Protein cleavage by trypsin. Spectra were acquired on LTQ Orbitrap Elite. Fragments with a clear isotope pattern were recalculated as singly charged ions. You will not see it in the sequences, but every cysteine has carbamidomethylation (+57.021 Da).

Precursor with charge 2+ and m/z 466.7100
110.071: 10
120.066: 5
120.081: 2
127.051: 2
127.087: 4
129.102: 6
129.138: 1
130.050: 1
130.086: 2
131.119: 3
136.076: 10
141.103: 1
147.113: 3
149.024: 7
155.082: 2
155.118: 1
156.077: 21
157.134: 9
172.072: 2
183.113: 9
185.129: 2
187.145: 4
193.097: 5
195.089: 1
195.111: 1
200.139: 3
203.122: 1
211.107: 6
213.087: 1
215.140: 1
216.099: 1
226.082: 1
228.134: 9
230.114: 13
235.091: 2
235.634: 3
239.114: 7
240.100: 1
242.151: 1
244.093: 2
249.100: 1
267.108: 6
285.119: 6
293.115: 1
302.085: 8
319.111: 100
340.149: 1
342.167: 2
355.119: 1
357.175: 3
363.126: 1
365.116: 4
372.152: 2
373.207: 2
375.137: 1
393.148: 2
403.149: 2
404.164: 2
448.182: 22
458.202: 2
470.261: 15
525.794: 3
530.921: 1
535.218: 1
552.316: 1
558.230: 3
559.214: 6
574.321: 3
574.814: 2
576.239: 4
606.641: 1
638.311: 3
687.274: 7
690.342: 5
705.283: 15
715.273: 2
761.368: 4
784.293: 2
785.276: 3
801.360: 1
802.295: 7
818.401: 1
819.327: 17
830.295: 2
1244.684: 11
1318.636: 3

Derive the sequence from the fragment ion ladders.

A precursor at m/z 466.7100 with charge 2+ means a neutral mass of 931.405 Da.

y ladder, starting at 19.018 for water plus a proton, read from the C-terminus:
y1 156.077: +137.059 = H
y2 285.119: +129.042 = E
y3 448.182: +163.063 = Y
y4 576.239: +128.057 = Q
y5 705.283: +129.044 = E
y6 819.327: +114.044 = N
Intact peptide (MH+) less the final y ion: 113.09 = L/I

The b series is read from the N-terminus and starts from a proton (1.007):
b2 228.134: +227.127 = possibly A + R, or L/I + N, or Q + V
b3 357.175: +129.041 = E

The match is the peptide LNEQYEH. Its calculated mass is 931.404 Da. The ladders do not distinguish L from I.

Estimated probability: 0.99
Assignments: 156.077 y1 +H, 285.119 y2 +E, 448.182 y3 +Y, 576.239 y4 +Q, 705.283 y5 +E, 819.327 y6 +N, 228.134 b2 +LN, 357.175 b3 +E, 267.108 y2-H2O, 558.230 y4-H2O, 559.214 y4-NH3, 687.274 y5-H2O, 802.295 y6-NH3, 211.107 b2-NH3, 340.149 b3-NH3, 200.139 a2, 372.152 internal NEQ, 535.218 internal NEQY, 110.071 immonium H, 136.076 immonium Y